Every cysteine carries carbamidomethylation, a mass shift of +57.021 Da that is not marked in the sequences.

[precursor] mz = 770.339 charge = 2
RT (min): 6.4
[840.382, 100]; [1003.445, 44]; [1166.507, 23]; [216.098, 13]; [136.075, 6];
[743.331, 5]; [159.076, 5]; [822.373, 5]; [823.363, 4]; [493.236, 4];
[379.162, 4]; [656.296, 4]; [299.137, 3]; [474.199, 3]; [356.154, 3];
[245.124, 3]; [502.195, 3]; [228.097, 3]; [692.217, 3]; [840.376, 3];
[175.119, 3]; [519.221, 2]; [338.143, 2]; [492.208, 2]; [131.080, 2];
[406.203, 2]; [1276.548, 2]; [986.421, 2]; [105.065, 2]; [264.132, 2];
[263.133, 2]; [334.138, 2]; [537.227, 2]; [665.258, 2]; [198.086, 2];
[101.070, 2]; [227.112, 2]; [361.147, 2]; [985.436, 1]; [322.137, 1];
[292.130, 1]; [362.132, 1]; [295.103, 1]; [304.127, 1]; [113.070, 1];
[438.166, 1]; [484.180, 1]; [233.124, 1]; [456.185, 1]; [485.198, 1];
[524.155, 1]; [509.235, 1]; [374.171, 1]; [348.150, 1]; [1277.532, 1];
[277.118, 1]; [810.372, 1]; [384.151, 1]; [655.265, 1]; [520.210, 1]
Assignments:
ion	m/z
y1 +R	175.119
y4 +GSS	406.203
y5 +S	493.236
y6 +Y	656.296
y7 +S	743.331
y8 +P	840.382
y9 +Y	1003.445
y10 +Y	1166.507
b2 +GT	159.076
b4 +SQ	374.171
b5 +Y	537.227
y2-NH3	245.124
y8-H2O	822.373
y8-NH3	823.363
y9-H2O	985.436
y9-NH3	986.421
y11-H2O	1276.548
y11-NH3	1277.532
b3-H2O	228.097
b4-H2O	356.154
b5-H2O	519.221
b5-NH3	520.210
a2	131.080
a5	509.235
internal-SQ-H2O	198.086
internal-SQ	216.098
internal-QY-CO	264.132
internal-QY	292.130
internal-SQY-H2O	361.147
internal-SQY	379.162
internal-PSYSG	492.208
imm(Q)	101.070
imm(Y)	136.075
Suggested sequence: GTSQYYPSYSGSSR
Estimated probability: 99%
Alternative assignments: nothing close
Modifications: none
Formula: C66H94N18O25
Calculated monoisotopic mass: 1538.6638 Da
Intensity explained: 85%
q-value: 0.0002
Observed mass: 1538.663 Da

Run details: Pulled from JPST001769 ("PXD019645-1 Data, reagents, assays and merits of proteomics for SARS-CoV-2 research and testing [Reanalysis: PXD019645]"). Proteolysis: trypsin. Note that the instrument was Orbitrap Fusion Lumos.